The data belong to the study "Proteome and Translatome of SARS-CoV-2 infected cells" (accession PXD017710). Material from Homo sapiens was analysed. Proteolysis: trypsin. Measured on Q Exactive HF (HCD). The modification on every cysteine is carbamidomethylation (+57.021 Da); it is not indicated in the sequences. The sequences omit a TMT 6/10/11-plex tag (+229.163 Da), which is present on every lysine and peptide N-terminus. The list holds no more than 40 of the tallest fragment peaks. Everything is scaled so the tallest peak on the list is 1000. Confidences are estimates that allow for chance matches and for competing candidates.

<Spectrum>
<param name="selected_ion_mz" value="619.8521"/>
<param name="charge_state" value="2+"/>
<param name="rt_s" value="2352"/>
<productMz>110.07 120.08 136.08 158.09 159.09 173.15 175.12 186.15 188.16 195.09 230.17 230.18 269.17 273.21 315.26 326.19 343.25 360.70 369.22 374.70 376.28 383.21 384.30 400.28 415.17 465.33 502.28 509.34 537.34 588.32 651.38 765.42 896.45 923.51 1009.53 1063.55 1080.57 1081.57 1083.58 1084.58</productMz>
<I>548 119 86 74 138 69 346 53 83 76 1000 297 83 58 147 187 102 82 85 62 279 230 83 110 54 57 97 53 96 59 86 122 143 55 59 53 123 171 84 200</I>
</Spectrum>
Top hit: LGHNNWLR (99%)
Chemical formula: C53[13C]4H88N17[15N]O13; Explained intensity: 61%; Cleavages seen: 6 of 7; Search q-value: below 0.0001; Protein match: E3 ubiquitin-protein ligase UBR4 (UBR4, Q5T4S7); Organism: Homo sapiens; Observed mass: 1237.690 Da
Matched peaks: 110.07 imm. H; 158.09 y1-NH3+; 159.09 imm. W; 175.12 y1+; 195.09 internal-GH; 230.17 cleaved tag; 315.26 a1+; 326.19 b4++; 343.25 b1+; 374.70 b5-NH3++; 383.21 b5++; 400.28 b2+; 415.17 internal-NNW; 509.34 a3+; 537.34 b3+; 588.32 y4+; 651.38 b4+; 765.42 b5+; 896.45 y7+